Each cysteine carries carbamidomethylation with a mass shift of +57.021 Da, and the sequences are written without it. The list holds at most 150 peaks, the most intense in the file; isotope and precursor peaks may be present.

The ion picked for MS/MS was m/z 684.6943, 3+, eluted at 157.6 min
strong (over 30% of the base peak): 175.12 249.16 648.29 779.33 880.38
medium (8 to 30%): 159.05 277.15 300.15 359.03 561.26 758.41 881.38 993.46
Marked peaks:
175.12  y1
561.26  y5
648.29  y6
779.33  y7
880.38  y8
993.46  y9
277.15  b2
758.41  b7-H2O
249.16  a2
300.15  int(LAD)
881.38  y8 M+1
ID: YLADILSVLALTMSAEGER, probable
Mods: none; Molecular formula: C90H150N22O30S; Error: +0.1 ppm; Intensity explained: 95%; Backbone bonds with an ion: 7 of 18; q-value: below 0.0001; Precursor neutral mass: 2051.061 Da; Residues whose order the peaks leave open: Y1-L2, A3-A10, A15-E18

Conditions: The sample under study is from Glycine max. Digestion enzyme: trypsin. Analysis was carried out on Q Exactive HF.